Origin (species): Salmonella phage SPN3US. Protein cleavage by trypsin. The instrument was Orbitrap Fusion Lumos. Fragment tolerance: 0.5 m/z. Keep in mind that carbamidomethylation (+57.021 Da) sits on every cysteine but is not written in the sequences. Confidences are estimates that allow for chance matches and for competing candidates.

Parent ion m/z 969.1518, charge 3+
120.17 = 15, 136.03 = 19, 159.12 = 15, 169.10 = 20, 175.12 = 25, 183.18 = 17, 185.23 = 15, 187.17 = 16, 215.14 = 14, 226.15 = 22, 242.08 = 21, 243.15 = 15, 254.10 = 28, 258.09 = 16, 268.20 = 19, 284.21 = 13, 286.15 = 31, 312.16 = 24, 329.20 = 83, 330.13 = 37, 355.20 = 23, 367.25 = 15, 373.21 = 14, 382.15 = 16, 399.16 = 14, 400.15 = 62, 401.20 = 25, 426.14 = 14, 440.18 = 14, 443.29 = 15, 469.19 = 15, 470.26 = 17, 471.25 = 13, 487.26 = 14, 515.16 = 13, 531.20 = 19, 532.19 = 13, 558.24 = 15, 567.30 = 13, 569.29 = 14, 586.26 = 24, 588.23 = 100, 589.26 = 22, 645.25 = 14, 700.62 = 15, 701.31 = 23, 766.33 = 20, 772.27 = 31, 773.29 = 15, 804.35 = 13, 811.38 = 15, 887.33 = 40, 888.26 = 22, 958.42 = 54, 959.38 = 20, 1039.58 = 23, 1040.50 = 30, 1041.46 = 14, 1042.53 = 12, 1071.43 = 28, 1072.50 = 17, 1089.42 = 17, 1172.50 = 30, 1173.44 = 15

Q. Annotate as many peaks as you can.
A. 175.12 is y1 | 329.20 is y3 | 400.15 is y4 | 531.20 is y5 | 588.23 is y6 | 701.31 is y7 | 772.27 is y8 | 887.33 is y9 | 958.42 is y10 | 1172.50 is y12 | 286.15 is b2 | 373.21 is b3 | 515.16 is b5 | 586.26 is b6 | 1089.42 is b11 | 382.15 is y4-H2O | 355.20 is b3-H2O | 426.14 is b4-H2O | 766.33 is b15-H2O++ | 258.09 is a2 | 558.24 is a6 | 645.25 is a7 | 1071.43 is y11 or b11-H2O | 136.03 is imm Y | 159.12 is imm W | 589.26 is y6 isotope | 773.29 is y8 isotope | 888.26 is y9 isotope | 959.38 is y10 isotope | 1173.44 is y12 isotope

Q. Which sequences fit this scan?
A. VWSAAASTGEEPYSIAITLADALGMAPGR (prob. 99%)

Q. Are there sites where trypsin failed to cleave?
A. Count: 0.

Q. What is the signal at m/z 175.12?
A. Identity of m/z 175.12: y1 - the last residue (R), charge 1+.

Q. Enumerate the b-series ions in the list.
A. b2, b3, b5, b6 and b11.

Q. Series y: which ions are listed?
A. y1, y3, y4, y5, y6, y7, y8, y9, y10 and y12.